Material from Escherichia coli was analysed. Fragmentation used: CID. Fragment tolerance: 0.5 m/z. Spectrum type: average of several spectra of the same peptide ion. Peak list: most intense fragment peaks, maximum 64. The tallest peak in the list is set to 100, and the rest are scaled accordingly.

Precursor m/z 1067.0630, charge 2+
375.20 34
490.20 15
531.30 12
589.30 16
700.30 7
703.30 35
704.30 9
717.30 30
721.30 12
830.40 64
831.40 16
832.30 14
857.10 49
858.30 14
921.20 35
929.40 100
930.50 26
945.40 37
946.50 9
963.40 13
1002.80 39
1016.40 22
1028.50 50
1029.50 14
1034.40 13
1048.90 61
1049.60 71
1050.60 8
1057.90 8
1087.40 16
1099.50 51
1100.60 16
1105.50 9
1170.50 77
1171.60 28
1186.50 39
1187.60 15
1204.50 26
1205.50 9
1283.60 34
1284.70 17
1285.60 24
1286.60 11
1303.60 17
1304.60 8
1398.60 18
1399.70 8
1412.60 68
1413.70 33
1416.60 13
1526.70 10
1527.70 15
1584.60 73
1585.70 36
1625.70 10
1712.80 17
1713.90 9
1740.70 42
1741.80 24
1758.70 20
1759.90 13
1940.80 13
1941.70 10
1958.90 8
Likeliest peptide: EYKKGDEIAAVVLQVDAER - 0.99
Mods: none
Chemical formula: C93H153N25O32
Bonds covered: 16 of 18
Protein match: Small ribosomal subunit protein bS1 (rpsA, P0AG67)
Interpreted peaks:
375.20,y3
490.20,y4
531.30,b4-H2O
589.30,y5 or b5-NH3
700.30,y6-NH3
703.30,b6-H2O
717.30,y6
721.30,b6
830.40,y7
831.40,y7 M+1
857.10,y16++
921.20,y17++
929.40,y8
930.50,y8 M+1
945.40,b8-H2O
946.50,b8-H2O M+1
963.40,b8
1002.80,y18++
1016.40,b9-H2O
1028.50,y9
1029.50,y9 M+1
1034.40,b9
1057.90,p-H2O++
1087.40,b10-H2O
1099.50,y10
1100.60,y10 M+1
1105.50,b10
1170.50,y11
1171.60,y11 M+1
1186.50,b11-H2O
1187.60,b11-H2O M+1
1204.50,b11
1205.50,b11 M+1
1283.60,y12
1284.70,y12 M+1
1285.60,b12-H2O
1303.60,b12
1304.60,b12 M+1
1398.60,b13-H2O
1412.60,y13
1413.70,y13 M+1
1416.60,b13
1526.70,b14-H2O
1527.70,y14
1584.60,y15
1585.70,y15 M+1
1625.70,b15-H2O
1712.80,y16
1713.90,y16 M+1
1758.70,b16
1940.80,b18-H2O
1941.70,b18-H2O M+1
1958.90,b18